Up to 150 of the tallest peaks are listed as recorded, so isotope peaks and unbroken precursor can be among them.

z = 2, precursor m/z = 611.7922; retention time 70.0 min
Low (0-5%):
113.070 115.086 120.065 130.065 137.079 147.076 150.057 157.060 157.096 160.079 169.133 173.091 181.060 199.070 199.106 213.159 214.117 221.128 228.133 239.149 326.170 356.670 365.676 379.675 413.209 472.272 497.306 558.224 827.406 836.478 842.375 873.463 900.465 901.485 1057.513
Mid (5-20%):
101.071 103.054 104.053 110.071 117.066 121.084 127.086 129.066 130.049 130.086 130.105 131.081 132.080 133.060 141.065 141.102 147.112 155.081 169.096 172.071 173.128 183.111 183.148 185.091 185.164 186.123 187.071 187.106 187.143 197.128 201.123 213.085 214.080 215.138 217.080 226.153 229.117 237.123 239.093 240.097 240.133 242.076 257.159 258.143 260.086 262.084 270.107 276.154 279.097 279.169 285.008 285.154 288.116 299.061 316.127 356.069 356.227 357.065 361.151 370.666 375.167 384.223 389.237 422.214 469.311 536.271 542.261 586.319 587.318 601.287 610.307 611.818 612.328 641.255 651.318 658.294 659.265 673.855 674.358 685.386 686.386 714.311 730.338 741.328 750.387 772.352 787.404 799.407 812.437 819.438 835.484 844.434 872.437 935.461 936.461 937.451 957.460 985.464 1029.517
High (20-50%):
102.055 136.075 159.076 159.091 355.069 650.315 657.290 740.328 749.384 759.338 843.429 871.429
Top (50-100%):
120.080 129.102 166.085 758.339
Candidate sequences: {"TGEWVNM(ox)IEK": 0.99}
Molecular formula: C53H83N13O18S
Monoisotopic mass: 1221.5700 Da
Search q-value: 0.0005
From protein: Chaperonin GroEL (groEL, P28598)
Position in protein: 479-488
Specificity: one end was not made by the enzyme
Stretches of unproven order: T1-G2
Fragment ions:
- y1+, 147.112
- y2+, 276.154
- y3+, 389.237
- y4+, 536.271
- y5+, 650.315
- y6+, 749.384
- y7+, 935.461
- b2+, 159.076
- b3+, 288.116
- y1-H2O+, 129.102
- y1-NH3+, 130.086
- y2-H2O+, 258.143
- y4-CH4SO+, 472.272
- y5-CH4SO+, 586.319
- y6-CH4SO+, 685.386
- b2-H2O+, 141.065
- b3-H2O+, 270.107
- a2+, 131.081
- imm E, 102.055
- imm M, 104.053
- imm W, 159.091
- b2+ iso1, 160.079
- y5-CH4SO+ iso1, 587.318
- y5+ iso1, 651.318
- y6-CH4SO+ iso1, 686.386
- y6+ iso1, 750.387
- y7+ iso1, 936.461

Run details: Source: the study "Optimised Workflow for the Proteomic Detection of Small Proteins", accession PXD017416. Material from Bacillus subtilis subsp. subtilis str. 168 was analysed. Peptides were produced with trypsin as the protease. Spectra were acquired by HCD fragmentation.